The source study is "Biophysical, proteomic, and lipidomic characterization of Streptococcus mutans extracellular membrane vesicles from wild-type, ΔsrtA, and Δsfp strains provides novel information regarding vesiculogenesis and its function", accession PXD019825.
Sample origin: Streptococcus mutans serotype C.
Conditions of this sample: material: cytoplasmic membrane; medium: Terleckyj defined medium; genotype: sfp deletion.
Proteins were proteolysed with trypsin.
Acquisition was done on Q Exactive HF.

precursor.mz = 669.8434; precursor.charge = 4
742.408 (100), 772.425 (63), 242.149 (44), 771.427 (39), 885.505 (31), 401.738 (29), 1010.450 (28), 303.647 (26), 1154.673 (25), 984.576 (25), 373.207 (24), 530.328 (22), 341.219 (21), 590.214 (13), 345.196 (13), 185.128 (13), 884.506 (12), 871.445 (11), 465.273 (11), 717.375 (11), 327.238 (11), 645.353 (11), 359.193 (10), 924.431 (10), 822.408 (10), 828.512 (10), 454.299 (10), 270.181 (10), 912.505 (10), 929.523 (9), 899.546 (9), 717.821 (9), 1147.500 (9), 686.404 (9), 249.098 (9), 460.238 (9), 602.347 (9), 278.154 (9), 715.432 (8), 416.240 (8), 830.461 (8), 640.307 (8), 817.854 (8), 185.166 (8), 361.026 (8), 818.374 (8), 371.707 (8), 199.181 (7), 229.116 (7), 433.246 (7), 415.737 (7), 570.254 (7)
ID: SKNHHLIVLAEGVMHGEEFAAQMK (0.90)
Chemical formula: C117H186N34O34S2
Monoisotopic mass: 2675.3312 Da
Matched intensity: 15%
Backbone bonds with an ion: 8 of 23
Protein match: ATP-dependent 6-phosphofructokinase (pfkA, Q8DTX6)
Protein's organism: Streptococcus mutans
Order taken from the database: S1-L6, A10-E11, G12-M14, G16-Q22, M23-K24
Assigned peaks: {"y2": 278.154, "y9": 1010.450, "y10": 1147.500, "y13 2+": 717.821, "y15 2+": 817.854, "b6": 717.375, "b6 2+": 359.193, "b7": 830.461, "b7 2+": 415.737, "b8": 929.523, "b8 2+": 465.273, "b8-NH3": 912.505}